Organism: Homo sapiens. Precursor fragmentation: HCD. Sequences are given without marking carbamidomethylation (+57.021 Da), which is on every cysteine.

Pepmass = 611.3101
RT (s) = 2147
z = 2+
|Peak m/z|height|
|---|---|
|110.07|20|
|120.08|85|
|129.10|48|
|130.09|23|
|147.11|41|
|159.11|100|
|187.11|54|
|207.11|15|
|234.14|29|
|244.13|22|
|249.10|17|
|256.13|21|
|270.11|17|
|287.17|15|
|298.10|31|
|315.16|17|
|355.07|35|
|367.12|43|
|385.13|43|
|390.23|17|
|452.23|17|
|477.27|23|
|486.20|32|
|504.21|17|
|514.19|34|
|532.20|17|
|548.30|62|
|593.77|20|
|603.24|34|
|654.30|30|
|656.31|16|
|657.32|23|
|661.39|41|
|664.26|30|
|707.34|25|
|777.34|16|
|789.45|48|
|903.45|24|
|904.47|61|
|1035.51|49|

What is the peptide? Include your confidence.
- SVMDGAIASGVSK (confidence 99%)

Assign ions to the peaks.
a2 (159.11); y6 (548.30); y10 (904.47); b2 (187.11); y11 (1035.51); y9 (789.45); y1-H2O (129.10); y7 (661.39); y1 (147.11); y2 (234.14); y5 (477.27); y1-NH3 (130.09); SGV internal (244.13); ASGV internal (315.16); y4 (390.23); b7-H2O (656.31)

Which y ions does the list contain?
y1, y2, y4, y5, y6, y7, y9, y10 and y11.

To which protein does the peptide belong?
WD repeat-containing protein 20 (WDR20, Q8TBZ3), residues 448 to 460.

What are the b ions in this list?
b2.